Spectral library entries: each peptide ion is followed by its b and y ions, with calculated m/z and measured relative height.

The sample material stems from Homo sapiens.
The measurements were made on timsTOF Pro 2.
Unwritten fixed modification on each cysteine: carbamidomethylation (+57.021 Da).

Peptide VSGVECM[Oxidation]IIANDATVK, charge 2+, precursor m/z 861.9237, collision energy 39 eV
BEGIN PEAKS
- (1576.734;3) "b15"
- (1479.718;3) "y13"
- (1477.666;10) "b14"
- (1380.650;11) "y12"
- (1376.618;8) "b13"
- (1251.607;12) "y11"
- (1190.554;11) "b11"
- (1091.577;21) "y10"
- (1076.511;7) "b10"
- (1005.474;16) "b9"
- (944.541;13) "y9"
- (892.390;9) "b8"
- (831.457;35) "y8"
- (779.306;16) "b7"
- (718.373;100) "y7"
- (647.336;14) "y6"
- (632.271;24) "b6"
- (533.293;16) "y5"
- (472.240;31) "b5"
- (418.266;12) "y4"
- (347.229;17) "y3"
- (343.198;28) "b4"
- (244.129;17) "b3"
END PEAKS

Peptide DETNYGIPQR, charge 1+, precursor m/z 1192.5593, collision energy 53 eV
BEGIN PEAKS
- (1077.532;92) "y9"
- (733.399;86) "y6"
- (680.252;100) "b6"
- (623.231;78) "b5"
- (513.314;45) "y4"
END PEAKS

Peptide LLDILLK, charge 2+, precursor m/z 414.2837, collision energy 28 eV
BEGIN PEAKS
- (714.476;97) "y6"
- (601.392;90) "y5"
- (486.365;64) "y4"
- (455.286;85) "b4"
- (373.281;96) "y3"
- (342.202;92) "b3"
- (260.197;100) "y2"
END PEAKS

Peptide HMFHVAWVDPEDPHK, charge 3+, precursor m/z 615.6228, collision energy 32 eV
BEGIN PEAKS
- (1193.559;12) "y10"
- (1123.514;13) "b9"
- (1122.521;23) "y9"
- (1008.487;13) "b8"
- (936.442;19) "y8"
- (909.419;16) "b7"
- (854.401;26) "y14++"
- (837.374;38) "y7"
- (788.881;14) "y13++"
- (732.822;16) "b12++"
- (723.340;91) "b6"
- (722.347;100) "y6"
- (652.302;21) "b5"
- (625.294;18) "y5"
- (610.787;22) "b10++"
- (597.283;16) "y10++"
- (562.261;56) "b9++"
- (561.764;10) "y9++"
- (553.234;55) "b4"
- (504.747;28) "b8++"
- (496.251;10) "y4"
- (455.213;35) "b7++"
- (419.190;27) "y7++"
- (416.175;36) "b3"
- (381.224;58) "y3"
- (362.173;33) "b6++"
- (361.677;25) "y6++"
- (326.655;27) "b5++"
- (284.172;20) "y2"
- (269.107;16) "b2"
END PEAKS

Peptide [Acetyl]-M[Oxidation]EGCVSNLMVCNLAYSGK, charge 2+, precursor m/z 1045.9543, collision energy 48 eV
BEGIN PEAKS
- (1456.692;21) "y13"
- (1011.493;56) "y9"
- (949.375;59) "b8"
- (912.424;51) "y8"
- (836.291;100) "b7"
- (752.394;81) "y7"
- (722.248;53) "b6"
- (635.216;97) "b5"
- (536.148;79) "b4"
- (525.267;91) "y5"
- (454.230;69) "y4"
- (376.117;79) "b3"
- (319.096;84) "b2"
END PEAKS

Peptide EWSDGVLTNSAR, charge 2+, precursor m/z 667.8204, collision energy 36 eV
BEGIN PEAKS
- (1019.512;36) "y10"
- (932.480;70) "y9"
- (817.453;78) "y8"
- (760.431;42) "y7"
- (674.278;45) "b6"
- (661.363;100) "y6"
- (575.210;43) "b5"
- (548.279;67) "y5"
- (447.231;40) "y4"
- (246.156;48) "y2"
END PEAKS

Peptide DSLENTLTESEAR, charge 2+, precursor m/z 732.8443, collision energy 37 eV
BEGIN PEAKS
- (1149.538;24) "y10"
- (1090.490;16) "b10"
- (1020.496;30) "y9"
- (1003.458;42) "b9"
- (906.453;21) "y8"
- (874.415;21) "b8"
- (805.405;63) "y7"
- (773.368;34) "b7"
- (692.321;100) "y6"
- (660.284;55) "b6"
- (591.273;27) "y5"
- (462.231;31) "y4"
- (445.193;50) "b4"
- (375.199;25) "y3"
- (246.156;52) "y2"
END PEAKS

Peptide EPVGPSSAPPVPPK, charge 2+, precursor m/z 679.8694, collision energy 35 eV
BEGIN PEAKS
- (1132.636;34) "y12"
- (1033.568;39) "y11"
- (1018.520;56) "b11"
- (976.546;31) "y10"
- (879.493;37) "y9"
- (792.461;30) "y8"
- (725.346;47) "b8"
- (705.429;60) "y7"
- (654.309;55) "b7"
- (634.392;54) "y6"
- (567.277;55) "b6"
- (537.340;24) "y5"
- (440.287;36) "y4"
- (341.218;100) "y3"
- (326.171;68) "b3"
END PEAKS

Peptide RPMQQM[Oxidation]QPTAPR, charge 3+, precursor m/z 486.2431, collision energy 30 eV
BEGIN PEAKS
- (916.413;32) "b7"
- (788.354;26) "b6"
- (669.368;38) "y6"
- (641.319;35) "b5"
- (541.309;100) "y5"
- (536.764;46) "y9++"
- (513.260;65) "b4"
- (458.710;72) "b7++"
- (444.257;29) "y4"
- (321.163;23) "b5++"
- (254.161;57) "b2"
END PEAKS

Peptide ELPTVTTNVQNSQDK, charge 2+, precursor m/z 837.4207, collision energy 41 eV
BEGIN PEAKS
- (1431.707;33) "y13"
- (1334.655;32) "y12"
- (1233.607;45) "y11"
- (1134.539;52) "y10"
- (1033.491;67) "y9"
- (955.509;77) "b9"
- (932.443;35) "y8"
- (818.400;43) "y7"
- (742.398;43) "b7"
- (719.332;38) "y6"
- (641.350;58) "b6"
- (591.273;81) "y5"
- (540.303;64) "b5"
- (477.230;59) "y4"
- (441.234;40) "b4"
- (340.187;73) "b3"
- (262.140;100) "y2"
END PEAKS

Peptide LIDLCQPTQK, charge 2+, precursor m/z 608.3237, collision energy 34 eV
BEGIN PEAKS
- (1102.556;24) "y9"
- (989.472;20) "y8"
- (874.445;18) "y7"
- (761.361;22) "y6"
- (743.376;23) "b6"
- (615.317;28) "b5"
- (601.330;24) "y5"
- (473.272;100) "y4"
- (376.219;26) "y3"
- (342.202;35) "b3"
END PEAKS

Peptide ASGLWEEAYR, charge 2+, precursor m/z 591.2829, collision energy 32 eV
BEGIN PEAKS
- (1023.489;63) "y8"
- (853.384;100) "y6"
- (667.305;90) "y5"
- (538.262;77) "y4"
- (409.219;18) "y3"
END PEAKS

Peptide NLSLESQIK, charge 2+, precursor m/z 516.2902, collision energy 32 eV
BEGIN PEAKS
- (917.530;42) "y8"
- (804.446;91) "y7"
- (717.414;100) "y6"
- (644.325;26) "b6"
- (604.330;29) "y5"
- (557.293;43) "b5"
- (475.287;28) "y4"
- (388.255;39) "y3"
END PEAKS

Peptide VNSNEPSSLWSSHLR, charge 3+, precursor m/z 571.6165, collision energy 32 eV
BEGIN PEAKS
- (1169.606;20) "y10"
- (1072.553;41) "y9"
- (985.521;52) "y8"
- (898.489;44) "y7"
- (713.323;47) "b13++"
- (599.326;48) "y5"
- (585.307;90) "y10++"
- (536.780;100) "y9++"
END PEAKS